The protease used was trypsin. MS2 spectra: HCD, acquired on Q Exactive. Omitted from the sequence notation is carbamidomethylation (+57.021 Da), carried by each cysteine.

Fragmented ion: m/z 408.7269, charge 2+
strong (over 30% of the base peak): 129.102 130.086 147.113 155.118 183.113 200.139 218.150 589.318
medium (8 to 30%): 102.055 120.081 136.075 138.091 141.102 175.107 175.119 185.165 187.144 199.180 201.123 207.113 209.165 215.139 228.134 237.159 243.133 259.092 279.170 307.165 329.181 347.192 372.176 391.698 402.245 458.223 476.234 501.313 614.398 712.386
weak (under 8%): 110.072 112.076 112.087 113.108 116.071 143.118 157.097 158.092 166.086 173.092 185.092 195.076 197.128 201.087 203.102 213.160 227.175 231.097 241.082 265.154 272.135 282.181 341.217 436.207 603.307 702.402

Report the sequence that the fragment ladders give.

The precursor at m/z 408.7269 with charge 2+ has a neutral mass of 815.439 Da.

Start at 19.018 (water plus a proton) and follow the y series from the C-terminus:
y1 147.113: +128.095 = K
y2 218.150: +71.037 = A
y3 347.192: +129.042 = E
y4 476.234: +129.042 = E
y5 589.318: +113.084 = L/I
y6 702.402: +113.084 = L/I
What is left from the last y ion to MH+: 114.04 = N

The b ions, taken from the N-terminus, build up from a proton (1.007):
b2 228.134: +227.127 = tentatively A + R, or L/I + N, or Q + V, order unknown
b3 341.217: +113.083 = L/I

The peptide matched here is NLLEEAK; its mass is calculated as 815.439 Da. These steps cannot tell L from I.

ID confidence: very high, 99%
Peaks accounted for:
147.113,y1
218.150,y2
347.192,y3
476.234,y4
589.318,y5
702.402,y6
228.134,b2
341.217,b3
129.102,y1-H2O
130.086,y1-NH3
201.123,y2-NH3
329.181,y3-H2O
458.223,y4-H2O
200.139,a2
173.092,internal-EA-CO
199.180,internal-LL-CO
201.087,internal-EA
215.139,internal-LE-CO
227.175,internal-LL
231.097,internal-EE-CO
241.082,internal-EE-H2O
243.133,internal-LE
259.092,internal-EE
372.176,internal-LEE
102.055,Imm-E